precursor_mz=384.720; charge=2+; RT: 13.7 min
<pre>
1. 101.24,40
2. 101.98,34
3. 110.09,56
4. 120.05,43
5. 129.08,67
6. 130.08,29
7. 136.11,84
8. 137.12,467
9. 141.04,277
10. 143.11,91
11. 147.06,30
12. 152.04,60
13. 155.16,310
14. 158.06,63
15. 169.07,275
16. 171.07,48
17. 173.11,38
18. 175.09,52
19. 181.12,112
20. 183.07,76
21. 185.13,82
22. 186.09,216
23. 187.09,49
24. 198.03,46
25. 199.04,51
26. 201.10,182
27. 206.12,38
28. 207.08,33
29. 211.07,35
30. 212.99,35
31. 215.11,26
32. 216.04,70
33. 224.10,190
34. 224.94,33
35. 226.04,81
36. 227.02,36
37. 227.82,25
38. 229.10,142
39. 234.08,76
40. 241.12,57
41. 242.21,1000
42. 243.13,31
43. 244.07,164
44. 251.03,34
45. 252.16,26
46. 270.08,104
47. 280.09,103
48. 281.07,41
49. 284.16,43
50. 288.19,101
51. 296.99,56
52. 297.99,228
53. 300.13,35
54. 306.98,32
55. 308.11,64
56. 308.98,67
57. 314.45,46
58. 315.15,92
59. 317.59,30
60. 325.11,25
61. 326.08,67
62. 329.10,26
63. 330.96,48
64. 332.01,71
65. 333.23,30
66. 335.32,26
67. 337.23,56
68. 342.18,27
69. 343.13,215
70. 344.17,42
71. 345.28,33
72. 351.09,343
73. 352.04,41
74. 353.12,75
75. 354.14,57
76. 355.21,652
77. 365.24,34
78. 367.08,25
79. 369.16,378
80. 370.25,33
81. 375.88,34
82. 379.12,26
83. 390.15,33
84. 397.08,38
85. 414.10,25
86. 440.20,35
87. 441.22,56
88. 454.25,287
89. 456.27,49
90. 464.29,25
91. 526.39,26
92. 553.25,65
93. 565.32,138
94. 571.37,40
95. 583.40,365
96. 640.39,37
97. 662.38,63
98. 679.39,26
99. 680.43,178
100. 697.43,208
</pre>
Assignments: 155.16 -> y1 +K[+8.0142] | 242.21 -> y2 +S | 355.21 -> y3 +I | 454.25 -> y4 +V | 583.40 -> y5 +E | 697.43 -> y6 +N | 186.09 -> b2 +AN | 315.15 -> b3 +E | 137.12 -> y1-H2O | 224.10 -> y2-H2O | 337.23 -> y3-H2O | 565.32 -> y5-H2O | 679.39 -> y6-H2O | 680.43 -> y6-NH3 | 169.07 -> b2-NH3
Assignment: ANEVISK[+8.0142]
ID confidence: almost certain
Also possible: nothing close
Modifications: a heavy SILAC label on K7 | Monoisotopic mass: 767.4269 Da | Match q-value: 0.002 | Organism: Homo sapiens | Residues whose order the peaks leave open: none

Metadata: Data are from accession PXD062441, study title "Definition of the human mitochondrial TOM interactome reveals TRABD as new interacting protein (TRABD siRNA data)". Species: Homo sapiens. Recorded for this sample: strain: HEK293 Flp-In T-REx; material: whole cell lysate; medium: SILAC DMEM high glucose with 10% dialyzed FBS; time: 72 h after siRNA transfection; silac mix: TRABD siRNA versus non-targeting siRNA. The proteins underwent trypsin digestion. Mass spectrometer: Orbitrap Ascend. Fragmentation method: HCD. Fragment tolerance: 0.5 m/z.